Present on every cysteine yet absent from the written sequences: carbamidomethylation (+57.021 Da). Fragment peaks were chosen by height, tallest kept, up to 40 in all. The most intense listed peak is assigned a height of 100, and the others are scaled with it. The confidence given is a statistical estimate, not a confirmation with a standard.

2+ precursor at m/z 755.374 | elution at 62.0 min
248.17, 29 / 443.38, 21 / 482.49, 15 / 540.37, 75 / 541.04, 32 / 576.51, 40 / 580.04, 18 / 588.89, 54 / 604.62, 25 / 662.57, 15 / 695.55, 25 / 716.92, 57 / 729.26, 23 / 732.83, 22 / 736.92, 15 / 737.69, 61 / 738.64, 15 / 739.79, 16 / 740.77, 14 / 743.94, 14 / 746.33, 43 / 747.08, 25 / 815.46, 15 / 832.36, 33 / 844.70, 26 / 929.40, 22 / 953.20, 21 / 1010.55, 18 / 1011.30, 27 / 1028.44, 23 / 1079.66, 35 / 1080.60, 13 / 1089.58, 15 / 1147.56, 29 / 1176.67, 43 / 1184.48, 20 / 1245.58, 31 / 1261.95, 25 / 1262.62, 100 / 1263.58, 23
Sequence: WFSEQHNVLDTK[Label:13C(6)]
Est. probability: 99%
Lower-ranked matches: n/a
PTMs: a heavy SILAC label on K12; Elemental formula: C62[13C]6H98N18O21; Monoisotopic mass: 1508.7355 Da; Share of listed intensity explained: 31%; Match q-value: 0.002; Protein: Signal peptidase complex subunit 2 (SPC2, Q04969); Location: 164-175
Peak assignments: y4 482.49 | y10-H2O²⁺ 580.04 | y10²⁺ 588.89 | y11²⁺ 662.57 | y6 695.55 | precursor-H2O²⁺ 746.33 | b6 815.46 | y7 832.36 | b7 929.40 | b8-H2O 1010.55 | b8-NH3 1011.30 | b8 1028.44 | y9 1089.58 | y10 1176.67

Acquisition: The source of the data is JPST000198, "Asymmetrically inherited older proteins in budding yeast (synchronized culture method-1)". The specimen is from Saccharomyces cerevisiae. Conditions of this sample: material: mother cells; treatment: alpha-factor synchronization; time: one cell cycle after G1 release; fraction: fraction 9. The proteins underwent trypsin digestion. Measurements were performed with LTQ Orbitrap as the instrument. Fragments were measured at unit resolution, so match them within 0.5 m/z.